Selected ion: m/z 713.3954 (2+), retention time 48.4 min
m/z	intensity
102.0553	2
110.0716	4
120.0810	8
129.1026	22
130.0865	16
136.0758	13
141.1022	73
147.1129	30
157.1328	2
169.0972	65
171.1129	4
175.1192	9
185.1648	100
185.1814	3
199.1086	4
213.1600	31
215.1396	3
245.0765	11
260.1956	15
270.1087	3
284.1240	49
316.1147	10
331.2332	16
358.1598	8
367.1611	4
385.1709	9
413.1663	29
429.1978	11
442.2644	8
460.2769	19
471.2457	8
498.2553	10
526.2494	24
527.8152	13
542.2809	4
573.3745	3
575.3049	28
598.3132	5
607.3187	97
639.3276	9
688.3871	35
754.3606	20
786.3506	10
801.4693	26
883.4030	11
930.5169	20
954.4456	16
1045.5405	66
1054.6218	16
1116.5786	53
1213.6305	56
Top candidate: IVPADELVEEALK [secure]
Modified residues: none
Precursor mass error: -0.0 ppm
Residues whose order the peaks leave open: I1-V2, V8-E9
Peak labels: {"102.0553": "imm(E)", "129.1026": "y1-H2O", "130.0865": "y1-NH3", "141.1022": "internal PA-CO", "147.1129": "y1", "169.0972": "internal PA", "185.1648": "a2", "213.1600": "b2", "245.0765": "internal DE", "260.1956": "y2", "284.1240": "internal PAD", "316.1147": "internal ADE", "331.2332": "y3", "358.1598": "internal DEL", "413.1663": "internal PADE", "429.1978": "internal ADEL", "442.2644": "y4-H2O", "460.2769": "y4", "471.2457": "internal ELVE", "526.2494": "internal PADEL", "598.3132": "y11-H2O(2+)", "607.3187": "y11(2+)", "688.3871": "y6", "801.4693": "y7", "930.5169": "y8", "1045.5405": "y9", "1116.5786": "y10", "1213.6305": "y11"}

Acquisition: Protease for the digest: trypsin. Which instrument? Q Exactive.